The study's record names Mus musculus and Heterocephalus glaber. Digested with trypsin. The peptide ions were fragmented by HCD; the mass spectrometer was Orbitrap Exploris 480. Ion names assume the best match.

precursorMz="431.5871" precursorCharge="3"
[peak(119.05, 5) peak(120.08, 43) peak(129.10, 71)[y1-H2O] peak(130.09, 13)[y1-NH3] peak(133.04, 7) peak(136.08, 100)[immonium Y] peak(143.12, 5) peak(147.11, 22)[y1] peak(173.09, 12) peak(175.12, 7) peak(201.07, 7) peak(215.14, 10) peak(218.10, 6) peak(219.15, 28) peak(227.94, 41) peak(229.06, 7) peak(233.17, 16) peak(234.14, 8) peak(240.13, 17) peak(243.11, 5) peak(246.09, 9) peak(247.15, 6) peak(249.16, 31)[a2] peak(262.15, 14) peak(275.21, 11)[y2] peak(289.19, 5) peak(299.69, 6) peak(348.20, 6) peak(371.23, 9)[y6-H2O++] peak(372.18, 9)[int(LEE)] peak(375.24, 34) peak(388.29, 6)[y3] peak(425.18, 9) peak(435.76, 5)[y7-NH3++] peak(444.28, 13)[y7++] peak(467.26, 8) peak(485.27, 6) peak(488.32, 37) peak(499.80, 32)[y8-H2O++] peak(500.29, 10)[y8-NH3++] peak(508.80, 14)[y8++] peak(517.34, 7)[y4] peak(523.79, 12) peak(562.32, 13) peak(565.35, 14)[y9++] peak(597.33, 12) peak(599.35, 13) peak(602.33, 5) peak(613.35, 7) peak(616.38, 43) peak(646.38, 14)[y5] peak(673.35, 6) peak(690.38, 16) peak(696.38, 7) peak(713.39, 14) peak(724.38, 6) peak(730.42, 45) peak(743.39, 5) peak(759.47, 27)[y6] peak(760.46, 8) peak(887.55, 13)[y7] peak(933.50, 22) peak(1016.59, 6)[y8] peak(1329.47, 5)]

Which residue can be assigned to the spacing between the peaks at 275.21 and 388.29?
The gap amounts to 113.08; the matching residue is leucine or isoleucine (L/I) at residue mass 113.08.

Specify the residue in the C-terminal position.
K, lysine.

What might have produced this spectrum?
YIEKLEEIKK (secure, 99%)
Further peaks fit a co-eluting peptide: MNQLLSR (2+), giving y1 = 175.12, b2 = 246.09, y2 = 262.15, y3 = 375.24, y4 = 488.32, y5 = 616.38, y6 = 730.42